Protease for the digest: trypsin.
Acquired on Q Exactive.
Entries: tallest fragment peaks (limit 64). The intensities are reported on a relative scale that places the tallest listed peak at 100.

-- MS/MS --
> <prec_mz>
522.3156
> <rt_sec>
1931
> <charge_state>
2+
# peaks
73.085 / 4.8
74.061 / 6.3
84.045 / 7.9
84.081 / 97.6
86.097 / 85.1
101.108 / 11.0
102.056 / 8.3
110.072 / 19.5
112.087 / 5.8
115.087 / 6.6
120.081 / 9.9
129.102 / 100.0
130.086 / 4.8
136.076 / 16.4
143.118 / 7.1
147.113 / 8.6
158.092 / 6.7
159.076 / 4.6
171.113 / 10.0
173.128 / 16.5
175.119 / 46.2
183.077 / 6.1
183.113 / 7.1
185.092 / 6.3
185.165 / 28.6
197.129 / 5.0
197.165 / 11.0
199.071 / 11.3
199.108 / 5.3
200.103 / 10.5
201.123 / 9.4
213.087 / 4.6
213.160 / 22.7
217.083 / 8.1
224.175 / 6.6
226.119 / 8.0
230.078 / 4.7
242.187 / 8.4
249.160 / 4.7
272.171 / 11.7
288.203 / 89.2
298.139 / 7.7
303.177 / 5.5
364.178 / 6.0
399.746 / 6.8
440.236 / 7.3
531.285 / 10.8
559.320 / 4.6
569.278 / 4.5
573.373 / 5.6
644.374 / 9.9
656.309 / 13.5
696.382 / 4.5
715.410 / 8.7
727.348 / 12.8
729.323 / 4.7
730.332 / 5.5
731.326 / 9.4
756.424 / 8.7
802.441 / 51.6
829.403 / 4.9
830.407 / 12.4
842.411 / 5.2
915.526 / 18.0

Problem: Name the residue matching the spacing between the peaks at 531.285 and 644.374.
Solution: The gap equals 113.089 and corresponds to leucine or isoleucine (L/I), which has a residue mass of 113.084.

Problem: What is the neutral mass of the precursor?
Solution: 1042.617 Da, obtained as 2 × (m/z − 1.00728).

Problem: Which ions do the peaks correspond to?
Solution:
175.119: y1
288.203: y2
531.285: y5
644.374: y6
715.410: y7
802.441: y8
915.526: y9
242.187: b2
756.424: b8
158.092: y1-17
224.175: b2-18
101.108: a1
84.081: Imm-K-17
86.097: Imm-L/I
112.087: Imm-R-17

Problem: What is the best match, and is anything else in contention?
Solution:
- KLSALGADIR | 99%

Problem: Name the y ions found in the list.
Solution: y1, y2, y5, y6, y7, y8 and y9.

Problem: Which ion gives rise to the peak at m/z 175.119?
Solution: It is y1 at m/z 175.119: the last residue (R), charge 1+.